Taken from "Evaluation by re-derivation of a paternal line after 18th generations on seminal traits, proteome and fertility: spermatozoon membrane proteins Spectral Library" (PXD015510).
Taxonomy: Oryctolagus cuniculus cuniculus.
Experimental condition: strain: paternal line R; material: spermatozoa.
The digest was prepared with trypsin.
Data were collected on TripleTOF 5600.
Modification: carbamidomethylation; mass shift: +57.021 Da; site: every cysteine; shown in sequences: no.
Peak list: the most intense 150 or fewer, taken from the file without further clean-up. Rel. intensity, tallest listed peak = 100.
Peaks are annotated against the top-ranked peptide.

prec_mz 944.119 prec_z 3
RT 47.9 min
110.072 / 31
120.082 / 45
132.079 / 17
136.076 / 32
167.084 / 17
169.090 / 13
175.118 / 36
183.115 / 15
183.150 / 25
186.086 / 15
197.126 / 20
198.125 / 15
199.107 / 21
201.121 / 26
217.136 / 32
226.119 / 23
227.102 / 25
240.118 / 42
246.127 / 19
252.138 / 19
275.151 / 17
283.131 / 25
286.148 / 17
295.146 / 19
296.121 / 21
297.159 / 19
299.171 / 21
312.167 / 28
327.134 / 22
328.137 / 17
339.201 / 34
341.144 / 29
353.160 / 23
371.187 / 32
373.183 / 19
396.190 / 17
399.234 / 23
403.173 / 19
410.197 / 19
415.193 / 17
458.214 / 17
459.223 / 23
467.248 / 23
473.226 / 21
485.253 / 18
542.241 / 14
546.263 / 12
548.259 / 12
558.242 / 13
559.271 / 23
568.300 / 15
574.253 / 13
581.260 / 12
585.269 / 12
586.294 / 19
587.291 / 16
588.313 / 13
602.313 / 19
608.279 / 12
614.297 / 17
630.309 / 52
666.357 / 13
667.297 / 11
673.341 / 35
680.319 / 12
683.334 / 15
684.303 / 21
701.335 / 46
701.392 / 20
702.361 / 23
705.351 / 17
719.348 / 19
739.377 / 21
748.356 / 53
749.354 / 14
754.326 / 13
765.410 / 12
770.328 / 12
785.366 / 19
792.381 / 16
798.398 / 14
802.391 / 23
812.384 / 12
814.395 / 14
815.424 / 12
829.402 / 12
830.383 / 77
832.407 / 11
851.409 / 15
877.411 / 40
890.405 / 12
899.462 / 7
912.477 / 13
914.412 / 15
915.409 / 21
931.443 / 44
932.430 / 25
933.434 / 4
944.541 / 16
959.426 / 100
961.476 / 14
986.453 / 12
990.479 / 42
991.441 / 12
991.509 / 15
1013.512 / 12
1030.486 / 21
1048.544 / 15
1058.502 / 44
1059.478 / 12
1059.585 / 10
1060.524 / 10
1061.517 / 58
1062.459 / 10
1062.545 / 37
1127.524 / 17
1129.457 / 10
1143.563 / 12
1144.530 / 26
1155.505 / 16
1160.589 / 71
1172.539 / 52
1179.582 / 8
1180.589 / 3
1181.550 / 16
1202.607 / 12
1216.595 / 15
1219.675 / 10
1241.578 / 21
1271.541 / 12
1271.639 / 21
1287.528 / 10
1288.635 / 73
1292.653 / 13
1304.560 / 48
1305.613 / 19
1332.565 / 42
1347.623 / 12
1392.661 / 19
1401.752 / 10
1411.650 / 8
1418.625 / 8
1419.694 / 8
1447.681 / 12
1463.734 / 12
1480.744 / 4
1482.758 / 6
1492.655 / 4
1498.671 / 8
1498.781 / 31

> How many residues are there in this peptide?
23 residues in total.

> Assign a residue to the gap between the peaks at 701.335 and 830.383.
Delta = 129.048; match: glutamate (E) (residue mass 129.043).

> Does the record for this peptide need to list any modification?
No, none to report.

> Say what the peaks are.
175.118 -> y1 +R | 748.356 -> y5 | 877.411 -> y6 +E | 990.479 -> y7 +L | 1061.517 -> y8 +A | 1160.589 -> y9 +V | 1288.635 -> y10 +Q | 1401.752 -> y11 +L | 1498.781 -> y12 +P | 399.234 -> b3 +RLE | 559.271 -> b4 +C | 630.309 -> b5 +A | 701.335 -> b6 +A | 830.383 -> b7 +E | 959.426 -> b8 +E | 1058.502 -> b9 +V | 1172.539 -> b10 +N | 1332.565 -> b11 +C | 295.146 -> y2-NH3 | 458.214 -> y3-NH3 | 286.148 -> y4-NH3(2+) | 1143.563 -> y9-NH3 | 1271.639 -> y10-NH3 | 1127.524 -> y19-H2O(2+) | 542.241 -> b4-NH3 | 683.334 -> b6-H2O | 684.303 -> b6-NH3 | 812.384 -> b7-H2O | 1155.505 -> b10-NH3 | 673.341 -> a6 | 802.391 -> a7 | 299.171 -> internal QVA | 339.201 -> internal PLQ | 110.072 -> imm. H | 136.076 -> imm. Y | 749.354 -> y5 13C

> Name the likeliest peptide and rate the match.
RLECAAEEVNCPLQVALECLYHR (0.99)

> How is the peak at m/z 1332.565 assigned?
That's b11 at m/z 1332.565, in other words the first 11 residues (RLECAAEEVNC), charge 1+.

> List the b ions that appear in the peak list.
b3, b4, b5, b6, b7, b8, b9, b10 and b11.

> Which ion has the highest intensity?
The peak at m/z 959.426 is assigned to b8, which represents the first 8 residues (RLECAAEE), charge 1+.

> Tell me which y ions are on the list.
y1, y5, y6, y7, y8, y9, y10, y11 and y12.